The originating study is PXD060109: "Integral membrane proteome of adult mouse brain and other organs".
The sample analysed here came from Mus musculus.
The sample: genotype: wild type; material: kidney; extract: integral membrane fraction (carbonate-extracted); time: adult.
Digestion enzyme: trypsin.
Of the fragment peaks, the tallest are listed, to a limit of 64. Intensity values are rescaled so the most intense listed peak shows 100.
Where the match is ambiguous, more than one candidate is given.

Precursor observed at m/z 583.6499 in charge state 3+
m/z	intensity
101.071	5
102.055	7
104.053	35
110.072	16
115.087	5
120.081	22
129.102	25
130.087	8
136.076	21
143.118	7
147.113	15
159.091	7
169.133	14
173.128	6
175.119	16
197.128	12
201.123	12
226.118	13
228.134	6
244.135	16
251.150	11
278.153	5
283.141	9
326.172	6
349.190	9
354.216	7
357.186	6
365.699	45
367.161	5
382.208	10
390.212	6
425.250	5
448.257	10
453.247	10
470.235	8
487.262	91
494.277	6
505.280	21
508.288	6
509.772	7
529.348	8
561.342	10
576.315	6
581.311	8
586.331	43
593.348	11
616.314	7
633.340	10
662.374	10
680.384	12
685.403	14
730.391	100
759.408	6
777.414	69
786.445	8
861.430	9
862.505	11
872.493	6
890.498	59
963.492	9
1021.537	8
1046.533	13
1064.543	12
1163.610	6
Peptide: VPPWLSPGETVVPSQR (confident)
Calculated mass: 1747.9257 Da
Cleavages seen: 9 of 15
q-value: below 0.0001
Source protein: Sodium/hydrogen exchanger 3 (Slc9a3, G3X939)
Protein positions: 766-781
Species: Mus musculus
Fragment matches:
imm. Q	101.071
imm. E	102.055
imm. W	159.091
a2	169.133
y1	175.119
b2	197.128
y4^2	244.135
y3	390.212
y4-NH3	470.235
y4	487.262
internal PPWL	494.277
internal PPWLS	581.311
y5	586.331
b5	593.348
b6	680.384
y6	685.403
y7	786.445
b9	963.492
b10-H2O	1046.533
b10	1064.543
b11	1163.610
Probably mixed in: KGVYLTDIMPQGVAMK [z=3] - y1 147.113, y2 278.153, y3 349.190, b4 448.257, y5 505.280, b5 561.342, y6 633.340, y7 730.391, b7 777.414, y8 861.430, b8 890.498, b9 1021.537